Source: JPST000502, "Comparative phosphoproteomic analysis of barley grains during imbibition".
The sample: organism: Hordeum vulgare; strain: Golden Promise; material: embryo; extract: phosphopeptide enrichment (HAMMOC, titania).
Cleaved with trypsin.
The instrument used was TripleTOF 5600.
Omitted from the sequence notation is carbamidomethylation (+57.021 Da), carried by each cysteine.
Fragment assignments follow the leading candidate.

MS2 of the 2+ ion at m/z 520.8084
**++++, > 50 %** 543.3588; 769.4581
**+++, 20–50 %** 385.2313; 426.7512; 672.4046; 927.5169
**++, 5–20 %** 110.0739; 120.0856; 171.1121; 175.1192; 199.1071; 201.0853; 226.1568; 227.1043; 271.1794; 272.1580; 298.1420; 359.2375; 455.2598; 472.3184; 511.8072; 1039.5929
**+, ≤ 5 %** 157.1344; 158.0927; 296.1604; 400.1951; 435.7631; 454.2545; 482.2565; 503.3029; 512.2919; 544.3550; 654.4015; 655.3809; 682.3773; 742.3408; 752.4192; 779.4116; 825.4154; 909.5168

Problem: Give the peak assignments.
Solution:
175.1192 → y1 +R
359.2375 → y3 +AL
472.3184 → y4 +L
543.3588 → y5 +A
672.4046 → y6 +E
769.4581 → y7 +P
385.2313 → y7++
435.7631 → y8++ +T
927.5169 → y9 +G
171.1121 → b2 +IG
272.1580 → b3 +T
682.3773 → b7
158.0927 → y1-NH3
271.1794 → y2-NH3
654.4015 → y6-H2O
655.3809 → y6-NH3
752.4192 → y7-NH3
426.7512 → y8-H2O++
909.5168 → y9-H2O
455.2598 → y9-H2O++
511.8072 → p-H2O++
512.2919 → p-NH3++
199.1071 → internal-TP
201.0853 → internal-EA
227.1043 → internal-PE
482.2565 → internal-PEALA

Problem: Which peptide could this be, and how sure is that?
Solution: IGTPEALALR
Chance of being right: 0.99